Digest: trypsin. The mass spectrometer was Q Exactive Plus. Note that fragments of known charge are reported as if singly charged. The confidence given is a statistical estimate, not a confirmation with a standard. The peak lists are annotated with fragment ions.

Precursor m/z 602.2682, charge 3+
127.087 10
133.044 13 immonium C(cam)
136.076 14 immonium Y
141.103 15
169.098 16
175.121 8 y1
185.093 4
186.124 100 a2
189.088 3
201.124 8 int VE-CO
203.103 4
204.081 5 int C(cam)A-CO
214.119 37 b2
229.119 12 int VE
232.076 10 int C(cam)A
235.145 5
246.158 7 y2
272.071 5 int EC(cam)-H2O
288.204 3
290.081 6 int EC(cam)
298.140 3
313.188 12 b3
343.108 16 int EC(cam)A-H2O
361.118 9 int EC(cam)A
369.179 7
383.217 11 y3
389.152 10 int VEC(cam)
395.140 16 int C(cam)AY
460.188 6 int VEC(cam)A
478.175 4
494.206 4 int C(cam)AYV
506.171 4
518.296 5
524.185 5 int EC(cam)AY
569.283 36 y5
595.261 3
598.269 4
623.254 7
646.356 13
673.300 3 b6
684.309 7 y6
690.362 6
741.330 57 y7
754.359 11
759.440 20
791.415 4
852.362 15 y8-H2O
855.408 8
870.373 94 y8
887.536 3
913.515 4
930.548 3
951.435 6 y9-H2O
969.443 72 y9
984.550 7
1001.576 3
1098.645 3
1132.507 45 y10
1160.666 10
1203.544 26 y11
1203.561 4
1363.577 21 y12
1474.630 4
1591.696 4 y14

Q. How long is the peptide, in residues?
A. Residue count: 16.

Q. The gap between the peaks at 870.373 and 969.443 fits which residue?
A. The gap comes to 99.070. The residue that fits is valine (V), residue mass 99.068.

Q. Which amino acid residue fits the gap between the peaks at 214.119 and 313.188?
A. The distance between the peaks is 99.069, which fits the residue mass of valine (V), 99.068.

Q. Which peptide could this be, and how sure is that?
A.
1) NVVEC(cam)AYVEGDGEHAR (prob. 0.99)

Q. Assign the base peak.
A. The m/z 186.124 peak is a2, meaning the first 2 residues (NV), charge 1+, minus CO.

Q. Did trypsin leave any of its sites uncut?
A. Missed cleavages: none.

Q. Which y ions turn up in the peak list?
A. y1, y2, y3, y5, y6, y7, y8, y9, y10, y11, y12 and y14.

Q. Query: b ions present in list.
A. b2, b3 and b6.